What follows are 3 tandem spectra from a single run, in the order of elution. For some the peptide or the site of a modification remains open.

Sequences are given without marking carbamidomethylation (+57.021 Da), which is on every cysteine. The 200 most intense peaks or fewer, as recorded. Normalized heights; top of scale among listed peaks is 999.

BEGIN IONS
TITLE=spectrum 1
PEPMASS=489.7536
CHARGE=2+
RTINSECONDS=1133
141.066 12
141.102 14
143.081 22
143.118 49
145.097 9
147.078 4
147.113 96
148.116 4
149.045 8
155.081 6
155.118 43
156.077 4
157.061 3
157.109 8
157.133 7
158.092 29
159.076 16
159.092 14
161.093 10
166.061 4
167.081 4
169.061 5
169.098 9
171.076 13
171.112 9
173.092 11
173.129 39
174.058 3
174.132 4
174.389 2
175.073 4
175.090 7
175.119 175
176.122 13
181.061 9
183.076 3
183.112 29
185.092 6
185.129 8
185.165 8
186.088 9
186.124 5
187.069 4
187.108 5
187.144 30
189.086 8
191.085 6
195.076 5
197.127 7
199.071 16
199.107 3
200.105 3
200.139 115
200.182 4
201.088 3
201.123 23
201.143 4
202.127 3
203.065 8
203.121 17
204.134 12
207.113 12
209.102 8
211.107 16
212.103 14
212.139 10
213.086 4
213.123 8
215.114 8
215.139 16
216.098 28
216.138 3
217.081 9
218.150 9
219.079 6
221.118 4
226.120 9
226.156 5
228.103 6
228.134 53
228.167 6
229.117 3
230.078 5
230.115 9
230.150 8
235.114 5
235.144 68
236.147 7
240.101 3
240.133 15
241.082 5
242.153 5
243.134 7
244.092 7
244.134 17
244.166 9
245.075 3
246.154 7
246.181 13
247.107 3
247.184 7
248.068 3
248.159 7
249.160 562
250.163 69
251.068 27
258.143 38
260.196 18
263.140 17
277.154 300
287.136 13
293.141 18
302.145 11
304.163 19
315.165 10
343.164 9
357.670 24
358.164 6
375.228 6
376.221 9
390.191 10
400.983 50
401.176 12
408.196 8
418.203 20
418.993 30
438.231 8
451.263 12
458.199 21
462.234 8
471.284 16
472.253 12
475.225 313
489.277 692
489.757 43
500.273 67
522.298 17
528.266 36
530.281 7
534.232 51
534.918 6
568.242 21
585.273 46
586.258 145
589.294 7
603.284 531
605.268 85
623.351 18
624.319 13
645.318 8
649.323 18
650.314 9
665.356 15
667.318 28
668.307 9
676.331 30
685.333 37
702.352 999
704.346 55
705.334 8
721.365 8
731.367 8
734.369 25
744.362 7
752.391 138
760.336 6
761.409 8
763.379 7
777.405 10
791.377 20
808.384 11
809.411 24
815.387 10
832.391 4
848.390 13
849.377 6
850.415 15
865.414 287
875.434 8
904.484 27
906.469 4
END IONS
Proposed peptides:
* LYVQGNER [99%]
Precursor error: -0.4 ppm; Protein match: Collagen alpha-1(IV) chain (COL4A1, P02462); Termini: one end was not made by the enzyme
Fragment annotation:
y6 702.352
a2 249.160
y5 603.284
y4 475.225
b2 277.154
y7 865.414
y1 175.119
y5-NH3 586.258
internal VQ-CO 200.139
a2 iso1 250.163
internal YV-CO 235.144
internal VQ 228.134
y5-H2O 585.273
prec^2 489.757
y1-NH3 158.092
internal NE-CO 216.098
y4-NH3 458.199
y3 418.203
y2 304.163
y5-H2O^2 293.141
internal YV 263.140
y2-NH3 287.136
y7-NH3 848.390
y1 iso1 176.122
y3-NH3 401.176
y5^2 302.145
internal QG 186.088
b3 376.221
y6-NH3^2 343.164
y1-H2O 157.109
internal YV-CO iso1 236.147
internal NE 244.092

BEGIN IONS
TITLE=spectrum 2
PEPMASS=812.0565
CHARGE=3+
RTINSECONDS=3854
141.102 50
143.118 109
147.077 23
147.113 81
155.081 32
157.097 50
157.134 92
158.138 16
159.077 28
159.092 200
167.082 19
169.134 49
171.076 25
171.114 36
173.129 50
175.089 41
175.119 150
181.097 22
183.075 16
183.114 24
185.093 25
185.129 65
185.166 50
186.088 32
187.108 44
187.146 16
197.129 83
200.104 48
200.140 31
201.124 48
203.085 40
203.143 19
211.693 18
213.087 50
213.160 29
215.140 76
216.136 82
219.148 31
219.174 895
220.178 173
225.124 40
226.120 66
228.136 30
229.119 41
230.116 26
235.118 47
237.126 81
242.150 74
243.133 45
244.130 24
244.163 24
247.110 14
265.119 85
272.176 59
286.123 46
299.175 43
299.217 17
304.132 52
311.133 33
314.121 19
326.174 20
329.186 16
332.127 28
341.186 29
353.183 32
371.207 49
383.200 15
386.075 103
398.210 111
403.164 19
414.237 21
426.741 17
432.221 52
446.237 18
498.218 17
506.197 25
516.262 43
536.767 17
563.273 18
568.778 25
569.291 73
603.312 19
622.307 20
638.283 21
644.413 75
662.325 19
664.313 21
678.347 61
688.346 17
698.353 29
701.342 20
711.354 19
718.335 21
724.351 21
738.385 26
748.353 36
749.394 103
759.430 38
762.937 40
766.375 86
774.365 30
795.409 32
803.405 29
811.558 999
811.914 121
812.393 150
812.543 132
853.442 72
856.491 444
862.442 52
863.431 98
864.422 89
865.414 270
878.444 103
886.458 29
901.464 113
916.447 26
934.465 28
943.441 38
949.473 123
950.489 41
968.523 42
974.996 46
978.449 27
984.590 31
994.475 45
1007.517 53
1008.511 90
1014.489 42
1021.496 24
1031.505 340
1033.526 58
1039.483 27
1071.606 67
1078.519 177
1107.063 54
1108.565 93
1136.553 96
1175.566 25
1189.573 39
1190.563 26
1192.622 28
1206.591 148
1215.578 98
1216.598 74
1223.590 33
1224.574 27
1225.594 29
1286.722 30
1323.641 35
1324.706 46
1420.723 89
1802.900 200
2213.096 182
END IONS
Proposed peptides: unidentified

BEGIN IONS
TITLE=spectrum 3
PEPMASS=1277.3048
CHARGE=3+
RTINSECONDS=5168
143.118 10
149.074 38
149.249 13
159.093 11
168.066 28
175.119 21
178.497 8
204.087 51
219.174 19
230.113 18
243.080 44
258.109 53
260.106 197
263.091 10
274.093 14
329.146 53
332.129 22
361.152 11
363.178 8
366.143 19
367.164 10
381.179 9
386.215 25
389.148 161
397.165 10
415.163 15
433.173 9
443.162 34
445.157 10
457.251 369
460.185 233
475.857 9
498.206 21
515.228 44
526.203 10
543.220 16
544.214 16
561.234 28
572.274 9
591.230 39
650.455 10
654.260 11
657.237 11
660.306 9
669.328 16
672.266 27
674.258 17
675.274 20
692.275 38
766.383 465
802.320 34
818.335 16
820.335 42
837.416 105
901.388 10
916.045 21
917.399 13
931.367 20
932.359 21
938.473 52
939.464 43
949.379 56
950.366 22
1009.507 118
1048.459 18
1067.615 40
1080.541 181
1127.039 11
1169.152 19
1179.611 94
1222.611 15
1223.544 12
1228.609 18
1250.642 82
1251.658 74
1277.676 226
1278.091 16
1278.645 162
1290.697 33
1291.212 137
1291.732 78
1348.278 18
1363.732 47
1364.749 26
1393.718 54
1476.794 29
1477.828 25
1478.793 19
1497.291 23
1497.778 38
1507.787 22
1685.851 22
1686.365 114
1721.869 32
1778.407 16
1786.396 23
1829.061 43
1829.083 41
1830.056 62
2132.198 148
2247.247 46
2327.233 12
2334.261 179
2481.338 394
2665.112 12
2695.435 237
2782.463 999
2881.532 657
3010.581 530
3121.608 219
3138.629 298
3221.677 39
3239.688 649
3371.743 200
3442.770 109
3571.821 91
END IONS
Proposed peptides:
* MQEAMTQEVSDVFSDTTTPIK[Methyl]LLAVAATAPPDAPNR [85%]
* something unlisted [15%]
Precursor error: +0.3 ppm; Protein match: Vinculin (VCL, P18206)
Fragment annotation:
y27 2782.463
y28 2881.532
y31 3239.688
y29 3010.581
y7 766.383
y24 2481.338
y4 457.251
y30 3138.629
y26 2695.435
b4 460.185
y30-NH3 3121.608
b2 260.106
y11 1080.541
y23 2334.261
b3 389.148
y21 2132.198
y10 1009.507
y8 837.416
y12 1179.611
y13 1250.642
y18 iso1 1830.056
b8 949.379
internal QE 258.109
internal QEA 329.146
y9 938.473
y14 1363.732
y22 2247.247
b2-NH3 243.080
y18 1829.061
b7 820.335
b5 591.230
y31-H2O 3221.677
b6 692.275
b7-H2O 802.320
b4-NH3 443.162
y25^2 1290.697
y3 386.215
y29-NH3^2 1497.291
y32^2 1685.851
internal EAM 332.129
b8-NH3 932.359
y1 175.119
b8-H2O 931.367
internal TQ 230.113
b6-H2O 674.258
y6 669.328
a3 361.152
internal PIK[Methyl]LLA 650.455
y5 572.274
internal EAMT 433.173
internal APPD 381.179

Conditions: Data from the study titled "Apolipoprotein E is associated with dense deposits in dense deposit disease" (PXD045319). Sample species: Homo sapiens. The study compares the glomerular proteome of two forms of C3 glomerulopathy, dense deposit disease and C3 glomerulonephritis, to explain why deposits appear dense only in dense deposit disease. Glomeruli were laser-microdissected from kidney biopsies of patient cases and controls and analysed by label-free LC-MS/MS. Recorded for this sample: material: laser-microdissected glomeruli (FFPE kidney biopsy); clinical group: C3 glomerulonephritis. The peptides come from proteins digested with trypsin.